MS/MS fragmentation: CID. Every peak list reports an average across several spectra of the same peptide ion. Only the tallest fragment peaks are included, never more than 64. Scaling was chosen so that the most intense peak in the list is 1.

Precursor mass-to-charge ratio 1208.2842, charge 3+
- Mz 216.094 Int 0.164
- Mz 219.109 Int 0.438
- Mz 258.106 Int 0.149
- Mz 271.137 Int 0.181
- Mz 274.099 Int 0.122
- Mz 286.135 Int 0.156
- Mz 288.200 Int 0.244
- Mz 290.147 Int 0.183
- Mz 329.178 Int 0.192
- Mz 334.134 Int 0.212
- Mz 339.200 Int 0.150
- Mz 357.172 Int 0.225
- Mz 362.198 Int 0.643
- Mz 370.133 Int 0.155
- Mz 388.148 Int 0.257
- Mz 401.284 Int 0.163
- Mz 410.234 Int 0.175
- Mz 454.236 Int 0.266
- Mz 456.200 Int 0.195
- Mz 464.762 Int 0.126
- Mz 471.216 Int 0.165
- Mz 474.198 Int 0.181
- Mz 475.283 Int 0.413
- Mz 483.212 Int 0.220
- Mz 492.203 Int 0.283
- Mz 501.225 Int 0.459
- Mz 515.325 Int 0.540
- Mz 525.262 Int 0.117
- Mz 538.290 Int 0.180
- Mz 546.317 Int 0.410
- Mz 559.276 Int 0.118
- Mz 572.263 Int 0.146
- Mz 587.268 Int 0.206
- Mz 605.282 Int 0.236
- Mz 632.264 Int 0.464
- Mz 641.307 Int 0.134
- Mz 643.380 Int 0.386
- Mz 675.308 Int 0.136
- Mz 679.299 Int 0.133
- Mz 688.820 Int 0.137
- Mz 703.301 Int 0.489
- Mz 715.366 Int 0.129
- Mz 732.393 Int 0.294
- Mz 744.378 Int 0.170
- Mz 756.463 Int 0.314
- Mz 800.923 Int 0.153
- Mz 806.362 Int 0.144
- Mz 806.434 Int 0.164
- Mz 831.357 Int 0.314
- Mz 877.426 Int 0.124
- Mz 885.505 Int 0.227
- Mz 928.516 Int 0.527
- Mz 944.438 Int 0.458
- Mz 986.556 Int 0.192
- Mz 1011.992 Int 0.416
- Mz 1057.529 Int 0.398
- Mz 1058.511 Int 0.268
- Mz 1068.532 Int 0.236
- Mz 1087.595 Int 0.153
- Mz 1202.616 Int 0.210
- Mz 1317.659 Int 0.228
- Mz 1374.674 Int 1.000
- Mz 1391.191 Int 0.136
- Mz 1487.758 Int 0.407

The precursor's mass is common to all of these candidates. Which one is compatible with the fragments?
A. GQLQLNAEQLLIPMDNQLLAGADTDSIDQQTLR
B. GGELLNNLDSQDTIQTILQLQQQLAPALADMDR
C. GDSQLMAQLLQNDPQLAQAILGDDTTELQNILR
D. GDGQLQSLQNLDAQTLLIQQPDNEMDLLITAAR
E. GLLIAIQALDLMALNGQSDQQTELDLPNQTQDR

(C)

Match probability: 99%
Ion assignments: 216.094 -> int. SQ | 271.137 -> int. AQA | 286.135 -> int. LGD | 288.200 -> y2 | 329.178 -> int. SQL | 339.200 -> int. PQL | 370.133 -> b4-H2O | 388.148 -> b4 | 401.284 -> y3 | 410.234 -> int. PQLA | 471.216 -> int. LQND | 483.212 -> b5-H2O | 501.225 -> b5 | 515.325 -> y4 | 538.290 -> int. PQLAQ | 632.264 -> b6 | 643.380 -> y5 | 675.308 -> a7 | 703.301 -> b7 | 744.378 -> y13²⁺ | 756.463 -> y6 | 800.923 -> y14²⁺ | 831.357 -> b8 | 885.505 -> y7 | 944.438 -> b9 | 986.556 -> y8 | 1057.529 -> b10 | 1087.595 -> y9 | 1202.616 -> y10 | 1317.659 -> y11 | 1374.674 -> y12 | 1487.758 -> y13